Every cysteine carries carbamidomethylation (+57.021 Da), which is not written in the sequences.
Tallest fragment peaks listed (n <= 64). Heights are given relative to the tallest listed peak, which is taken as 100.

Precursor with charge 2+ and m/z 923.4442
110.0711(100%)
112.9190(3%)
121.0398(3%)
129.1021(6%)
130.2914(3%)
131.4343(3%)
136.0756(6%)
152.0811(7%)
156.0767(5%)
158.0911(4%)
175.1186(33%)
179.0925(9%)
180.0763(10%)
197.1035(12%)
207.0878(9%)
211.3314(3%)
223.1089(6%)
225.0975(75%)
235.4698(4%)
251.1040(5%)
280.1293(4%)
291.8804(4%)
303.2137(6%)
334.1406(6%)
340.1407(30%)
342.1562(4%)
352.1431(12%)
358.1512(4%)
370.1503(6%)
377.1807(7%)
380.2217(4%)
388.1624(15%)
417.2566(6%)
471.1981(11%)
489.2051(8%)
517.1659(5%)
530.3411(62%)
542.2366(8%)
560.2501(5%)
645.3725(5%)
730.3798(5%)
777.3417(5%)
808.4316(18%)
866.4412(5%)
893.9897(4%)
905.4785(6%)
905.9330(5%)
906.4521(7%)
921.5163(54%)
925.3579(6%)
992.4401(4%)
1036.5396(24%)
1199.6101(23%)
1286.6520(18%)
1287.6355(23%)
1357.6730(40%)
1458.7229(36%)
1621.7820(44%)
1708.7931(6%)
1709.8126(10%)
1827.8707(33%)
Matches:
  HSYTASYDIYDLNKR (very strong, 99%)
Modified residues: none; Calculated monoisotopic mass: 1844.8693 Da; Precursor error: +2.4 ppm; Cleavages seen: 13 of 14; Observed mass: 1844.874 Da; Order not shown by the fragments: H1-S2
Peaks accounted for:
110.0711(100%) "immonium H"
112.9190(3%) "?"
121.0398(3%) "?"
129.1021(6%) "?"
130.2914(3%) "?"
131.4343(3%) "?"
136.0756(6%) "immonium Y"
152.0811(7%) "?"
156.0767(5%) "?"
158.0911(4%) "y1-NH3"
175.1186(33%) "y1"
179.0925(9%) "?"
180.0763(10%) "?"
197.1035(12%) "a2"
207.0878(9%) "b2-H2O"
211.3314(3%) "?"
223.1089(6%) "internal SY-CO"
225.0975(75%) "b2"
235.4698(4%) "?"
251.1040(5%) "internal SY"
280.1293(4%) "?"
291.8804(4%) "?"
303.2137(6%) "y2"
334.1406(6%) "?"
340.1407(30%) "?"
342.1562(4%) "?"
352.1431(12%) "?"
358.1512(4%) "?"
370.1503(6%) "b3-H2O"
377.1807(7%) "?"
380.2217(4%) "?"
388.1624(15%) "b3"
417.2566(6%) "y3"
471.1981(11%) "b4-H2O"
489.2051(8%) "b4"
517.1659(5%) "?"
530.3411(62%) "y4"
542.2366(8%) "b5-H2O"
560.2501(5%) "b5"
645.3725(5%) "y5"
730.3798(5%) "?"
777.3417(5%) "?"
808.4316(18%) "y6"
866.4412(5%) "?"
893.9897(4%) "?"
905.4785(6%) "?"
905.9330(5%) "?"
906.4521(7%) "?"
921.5163(54%) "y7"
925.3579(6%) "b8"
992.4401(4%) "?"
1036.5396(24%) "y8"
1199.6101(23%) "y9"
1286.6520(18%) "y10"
1287.6355(23%) "?"
1357.6730(40%) "y11"
1458.7229(36%) "y12"
1621.7820(44%) "y13"
1708.7931(6%) "?"
1709.8126(10%) "?"
1827.8707(33%) "?"

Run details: The proteins were cleaved with trypsin. The experiment used Orbitrap Fusion Lumos as its mass spectrometer.